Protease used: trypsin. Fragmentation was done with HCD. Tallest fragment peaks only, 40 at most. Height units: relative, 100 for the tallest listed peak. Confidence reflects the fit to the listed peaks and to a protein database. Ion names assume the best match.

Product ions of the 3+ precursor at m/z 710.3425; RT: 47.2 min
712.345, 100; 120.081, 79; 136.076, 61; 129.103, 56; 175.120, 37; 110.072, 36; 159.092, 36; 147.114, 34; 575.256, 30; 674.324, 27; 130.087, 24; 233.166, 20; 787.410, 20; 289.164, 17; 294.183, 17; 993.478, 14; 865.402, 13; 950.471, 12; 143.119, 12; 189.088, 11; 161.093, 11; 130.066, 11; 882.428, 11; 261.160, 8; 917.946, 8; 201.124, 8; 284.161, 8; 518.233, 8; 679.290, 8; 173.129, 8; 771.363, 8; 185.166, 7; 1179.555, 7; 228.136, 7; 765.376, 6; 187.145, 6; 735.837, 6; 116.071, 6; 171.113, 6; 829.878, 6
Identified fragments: 110.072 = immonium H; 136.076 = immonium Y; 159.092 = immonium W; 175.120 = y1; 228.136 = internal-AGV; 289.164 = y2; 518.233 = y5; 575.256 = y6; 674.324 = y7; 787.410 = y8; 950.471 = y9; 993.478 = b11; 1179.555 = b12
Rank 1: AGHAGVTLGDNWYIVGGGDNR (fairly high, 90%)
Mass error: -1.4 ppm
Explained intensity: 38%
Bond coverage: 8 of 20
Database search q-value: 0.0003
Precursor neutral mass: 2128.006 Da